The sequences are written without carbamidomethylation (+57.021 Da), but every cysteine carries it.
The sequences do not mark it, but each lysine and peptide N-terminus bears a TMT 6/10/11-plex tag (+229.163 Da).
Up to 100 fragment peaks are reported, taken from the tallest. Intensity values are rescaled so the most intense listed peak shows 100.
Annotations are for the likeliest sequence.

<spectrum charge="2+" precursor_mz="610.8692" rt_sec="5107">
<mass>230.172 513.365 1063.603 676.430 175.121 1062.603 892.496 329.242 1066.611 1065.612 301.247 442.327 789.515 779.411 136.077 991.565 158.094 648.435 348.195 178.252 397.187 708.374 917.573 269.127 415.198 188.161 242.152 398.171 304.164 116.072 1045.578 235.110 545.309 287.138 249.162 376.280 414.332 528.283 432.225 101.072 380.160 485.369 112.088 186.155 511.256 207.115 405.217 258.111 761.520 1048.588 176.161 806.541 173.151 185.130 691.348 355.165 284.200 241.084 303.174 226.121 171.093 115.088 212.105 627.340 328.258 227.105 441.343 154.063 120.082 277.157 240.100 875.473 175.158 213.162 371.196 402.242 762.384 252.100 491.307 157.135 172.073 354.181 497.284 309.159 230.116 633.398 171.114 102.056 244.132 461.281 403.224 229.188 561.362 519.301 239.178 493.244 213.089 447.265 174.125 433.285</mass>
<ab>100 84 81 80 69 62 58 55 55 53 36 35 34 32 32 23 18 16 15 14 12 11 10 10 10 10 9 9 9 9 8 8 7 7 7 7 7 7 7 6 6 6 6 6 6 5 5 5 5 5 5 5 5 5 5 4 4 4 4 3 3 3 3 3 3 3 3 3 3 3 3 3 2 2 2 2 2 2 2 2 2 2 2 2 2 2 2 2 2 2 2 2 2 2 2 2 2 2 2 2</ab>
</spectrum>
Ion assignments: y1 175.121; y2 304.164; y3 432.225; y4 545.309; y5 708.374; y6 779.411; y7 892.496; b1 329.242; b2 442.327; b3 513.365; b4 676.430; b5 789.515; b6 917.573; y1-17 158.094; y2-17 287.138; y3-17 415.198; y4-17 528.283; y5-17 691.348; y6-17 762.384; y7-17 875.473; a1 301.247; a2 414.332; a3 485.369; a4 648.435; a5 761.520; IA-28 internal 157.135; IA internal 185.130; AY-28 internal 207.115; QE-28 internal 230.116; AY internal 235.110; QE-18 internal 240.100; LQ internal 242.152; YL-28 internal 249.162; QE internal 258.111; YL internal 277.157; IAY internal 348.195; LQE internal 371.196; YLQ internal 405.217; IAYL internal 461.281; immonium Q 101.072; immonium E 102.056; immonium R-17 112.088; immonium Y 136.077; whole tag 230.172
Peptide candidates:
1. VIAYLQER | confident
Modifications: only the fixed ones
Formula: C53[13C]4H94N13[15N]O15
Intensity explained: 63%
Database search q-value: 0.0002
Protein: Histidine kinase (Dhaf_0099, B8FY63)
Protein positions: 620-627

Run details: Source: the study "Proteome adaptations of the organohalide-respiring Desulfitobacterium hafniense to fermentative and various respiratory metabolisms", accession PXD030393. Organism: Desulfitobacterium hafniense DCB-2. Experimental condition: strain: DCB-2; material: cells; extract: OFF-Gel peptide fraction; fraction: 07. Digest: trypsin. MS instrument: Orbitrap Fusion Lumos | fragmentation: HCD.